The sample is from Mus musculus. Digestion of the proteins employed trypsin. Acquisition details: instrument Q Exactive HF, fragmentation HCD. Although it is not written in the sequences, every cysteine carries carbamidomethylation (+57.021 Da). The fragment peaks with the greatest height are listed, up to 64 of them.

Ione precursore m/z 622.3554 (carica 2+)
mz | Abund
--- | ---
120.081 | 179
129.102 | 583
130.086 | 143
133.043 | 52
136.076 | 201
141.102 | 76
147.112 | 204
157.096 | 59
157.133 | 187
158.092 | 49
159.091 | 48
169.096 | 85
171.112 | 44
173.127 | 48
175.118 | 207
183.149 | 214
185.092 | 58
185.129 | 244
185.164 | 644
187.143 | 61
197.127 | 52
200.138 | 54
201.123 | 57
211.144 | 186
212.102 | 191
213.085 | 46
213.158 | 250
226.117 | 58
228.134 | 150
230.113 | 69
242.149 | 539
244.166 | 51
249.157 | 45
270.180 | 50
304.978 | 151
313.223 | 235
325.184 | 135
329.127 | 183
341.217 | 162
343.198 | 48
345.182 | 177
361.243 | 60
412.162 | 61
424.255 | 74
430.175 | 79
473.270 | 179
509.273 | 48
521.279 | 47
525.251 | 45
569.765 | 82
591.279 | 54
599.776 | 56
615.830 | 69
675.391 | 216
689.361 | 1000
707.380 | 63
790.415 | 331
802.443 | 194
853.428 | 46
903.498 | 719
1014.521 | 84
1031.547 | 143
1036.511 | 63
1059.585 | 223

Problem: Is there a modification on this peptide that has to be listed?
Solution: Modifications to report: none.

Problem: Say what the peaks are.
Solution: 689.361 = y6; 903.498 = y8; 185.164 = a2; 129.102 = y1-H2O; 242.149 = internal LQ; 213.158 = b2; 313.223 = a3; 183.149 = internal LP-CO; 147.112 = y1; 802.443 = y7; 212.102 = internal QT-H2O; 211.144 = internal LP; 329.127 = internal PAC; 345.182 = y6^2; 341.217 = b3; 130.086 = y1-NH3; 1031.547 = y9; 325.184 = internal LQT-H2O; 169.096 = internal PA; 1014.521 = y9-NH3; 430.175 = internal PACT; 141.102 = internal PA-CO; 424.255 = b4-H2O; 230.113 = internal QT; 361.243 = y3; 133.043 = C(cam) immonium; 343.198 = internal LQT; 521.279 = y4

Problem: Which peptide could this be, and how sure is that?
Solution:
  VLQTLPACTLK 99%